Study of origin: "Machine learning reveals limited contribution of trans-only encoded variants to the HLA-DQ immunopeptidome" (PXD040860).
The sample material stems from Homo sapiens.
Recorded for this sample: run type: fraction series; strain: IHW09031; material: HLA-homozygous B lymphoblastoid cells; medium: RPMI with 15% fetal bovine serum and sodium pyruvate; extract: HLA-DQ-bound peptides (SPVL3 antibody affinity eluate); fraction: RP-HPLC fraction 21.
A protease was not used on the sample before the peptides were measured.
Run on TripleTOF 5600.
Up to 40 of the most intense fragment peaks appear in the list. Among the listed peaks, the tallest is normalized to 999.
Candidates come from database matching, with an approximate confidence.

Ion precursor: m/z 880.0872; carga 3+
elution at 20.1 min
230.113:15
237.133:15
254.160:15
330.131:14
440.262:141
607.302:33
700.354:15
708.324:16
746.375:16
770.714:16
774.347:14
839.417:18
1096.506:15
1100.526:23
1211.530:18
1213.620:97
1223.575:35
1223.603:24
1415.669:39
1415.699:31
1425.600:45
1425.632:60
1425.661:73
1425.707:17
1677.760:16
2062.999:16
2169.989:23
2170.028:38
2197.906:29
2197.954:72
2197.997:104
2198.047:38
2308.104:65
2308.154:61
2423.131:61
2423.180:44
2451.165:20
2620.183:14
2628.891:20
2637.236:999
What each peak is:
y(4)+ 440.262
y(6)+ +ME 700.354
y(11)+ 1213.620
y(11)++ 607.302
y(13)+ +SD 1415.669
y(13)++ 708.324
y(15)+ +FD 1677.760
b(3)+ +VDD 330.131
b(10)+ 1223.575
b(12)+ +SD 1425.632
y(18)-NH3+ 2062.999
int(AAS) 230.113
Possible identities:
1) VDDTQFVRFDSDAASQRMEPRAP | fairly confident, 90%
Formula: C111H172N34O39S
Mass error: +5.9 ppm
Intensity explained: 20%
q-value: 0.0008
Source protein: HLA class I histocompatibility antigen, A alpha chain (HLA-A, P04439)
Protein positions: 52-74
Observed mass: 2637.240 Da
Order not shown by the fragments: V1-D3, T4-R8, F9-D10, S11-D12, A13-R17, M18-E19, P20-P23